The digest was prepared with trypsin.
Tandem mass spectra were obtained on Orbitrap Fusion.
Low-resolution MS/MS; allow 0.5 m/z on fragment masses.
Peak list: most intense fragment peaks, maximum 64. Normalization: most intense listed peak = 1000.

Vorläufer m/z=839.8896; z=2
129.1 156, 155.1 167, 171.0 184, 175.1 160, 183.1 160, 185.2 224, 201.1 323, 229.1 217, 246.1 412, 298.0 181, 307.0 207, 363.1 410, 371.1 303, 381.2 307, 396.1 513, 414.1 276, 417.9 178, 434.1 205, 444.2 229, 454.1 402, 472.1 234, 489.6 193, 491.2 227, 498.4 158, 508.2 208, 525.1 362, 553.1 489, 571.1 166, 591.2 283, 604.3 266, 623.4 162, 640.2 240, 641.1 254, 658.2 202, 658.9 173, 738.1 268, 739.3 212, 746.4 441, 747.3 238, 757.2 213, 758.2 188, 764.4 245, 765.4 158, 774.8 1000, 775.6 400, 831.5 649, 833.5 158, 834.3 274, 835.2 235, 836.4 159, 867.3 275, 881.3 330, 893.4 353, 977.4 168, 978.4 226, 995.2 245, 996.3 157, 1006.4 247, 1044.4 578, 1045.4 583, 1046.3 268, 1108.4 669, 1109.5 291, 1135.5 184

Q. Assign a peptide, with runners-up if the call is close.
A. [Gln->pyro-Glu]-QVC[Carbamidomethyl]TVLQEFFHC[Carbamidomethyl]K [confident]

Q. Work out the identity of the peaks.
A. 129.1 = y1-H2O+; 183.1 = a2+; 307.0 = y2+; 371.1 = b3+; 434.1 = y6++; 444.2 = y3+; 454.1 = b4-H2O+; 472.1 = b4+; 498.4 = y7++; 553.1 = b5-H2O+; 571.1 = b5+; 591.2 = y4+; 604.3 = y9++; 738.1 = y5+; 867.3 = y6+; 995.2 = y7+; 996.3 = y7+ 13C; 1108.4 = y8+; 1109.5 = y8+ 13C

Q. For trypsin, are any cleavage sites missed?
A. No site was missed.